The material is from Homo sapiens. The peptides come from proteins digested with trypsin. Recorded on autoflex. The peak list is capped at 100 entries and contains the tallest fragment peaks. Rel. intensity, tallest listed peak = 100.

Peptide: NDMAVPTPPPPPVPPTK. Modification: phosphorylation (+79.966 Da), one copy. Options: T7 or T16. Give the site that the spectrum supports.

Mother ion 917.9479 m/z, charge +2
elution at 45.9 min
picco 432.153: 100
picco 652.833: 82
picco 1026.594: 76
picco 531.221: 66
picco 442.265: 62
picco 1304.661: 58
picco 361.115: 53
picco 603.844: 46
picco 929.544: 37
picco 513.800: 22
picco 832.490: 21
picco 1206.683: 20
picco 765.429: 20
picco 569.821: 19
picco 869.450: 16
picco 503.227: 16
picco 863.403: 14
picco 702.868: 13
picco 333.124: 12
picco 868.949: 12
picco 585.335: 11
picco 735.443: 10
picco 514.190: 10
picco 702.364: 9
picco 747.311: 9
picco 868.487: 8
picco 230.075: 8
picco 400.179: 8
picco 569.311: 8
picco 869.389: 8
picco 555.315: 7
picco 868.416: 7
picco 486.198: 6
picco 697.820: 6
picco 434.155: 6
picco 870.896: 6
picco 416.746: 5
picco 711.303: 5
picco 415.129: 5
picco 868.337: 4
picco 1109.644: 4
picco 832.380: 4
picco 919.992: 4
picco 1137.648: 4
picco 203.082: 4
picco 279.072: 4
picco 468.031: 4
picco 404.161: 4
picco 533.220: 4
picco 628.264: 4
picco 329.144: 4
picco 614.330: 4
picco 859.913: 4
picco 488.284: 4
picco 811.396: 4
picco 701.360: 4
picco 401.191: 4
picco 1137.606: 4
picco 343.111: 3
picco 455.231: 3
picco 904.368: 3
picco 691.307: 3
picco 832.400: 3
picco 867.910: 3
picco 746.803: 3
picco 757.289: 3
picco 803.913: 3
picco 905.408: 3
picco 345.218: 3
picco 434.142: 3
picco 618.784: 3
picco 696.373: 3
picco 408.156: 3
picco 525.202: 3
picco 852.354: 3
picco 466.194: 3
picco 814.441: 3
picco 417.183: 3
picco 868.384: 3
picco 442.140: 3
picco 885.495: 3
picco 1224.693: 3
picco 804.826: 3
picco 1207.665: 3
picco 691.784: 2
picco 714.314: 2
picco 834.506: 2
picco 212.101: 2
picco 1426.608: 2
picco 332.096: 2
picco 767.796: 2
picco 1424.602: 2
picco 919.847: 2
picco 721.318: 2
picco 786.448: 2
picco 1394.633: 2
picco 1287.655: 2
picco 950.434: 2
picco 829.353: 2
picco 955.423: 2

The peptide is NDMAVPT(ph)PPPPPVPPTK; the site is T7. Agreement with y4 at 442.265, y9 at 929.544 and y10 at 1026.594 is found for T7 but not for T16.

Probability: 0.99
Peak identities: y3 +PTK (345.218) | y4 +P (442.265) | y7 +PPV (735.443) | y8 +P (832.490) | y8^2+ (416.746) | y9 +P (929.544) | y10 +P (1026.594) | y10^2+ (513.800) | y12 +PT(ph) (1304.661) | y12^2+ (652.833) | y13^2+ +V (702.364) | b2 +ND (230.075) | b3 +M (361.115) | b4 +A (432.153) | b5 +V (531.221) | b6 +P (628.264) | y11-H3PO4 (1109.644) | y11-H3PO4^2+ (555.315) | y12-H3PO4 (1206.683) | y12-NH3 (1287.655) | y12-H3PO4^2+ (603.844) | b3-H2O (343.111) | b4-NH3 (415.129) | b5-NH3 (514.190) | b7-H3PO4 (711.303) | b9-H3PO4 (905.408) | a3 (333.124) | a4 (404.161) | a5 (503.227) | precursor-H3PO4^2+ (868.949) | int. MA (203.082) | int. PT(ph) (279.072) | int. PPPPV (488.284) | int. PPPPPV (585.335) | y13^2+ 13C (702.868) | precursor-H3PO4^2+ 13C (869.450)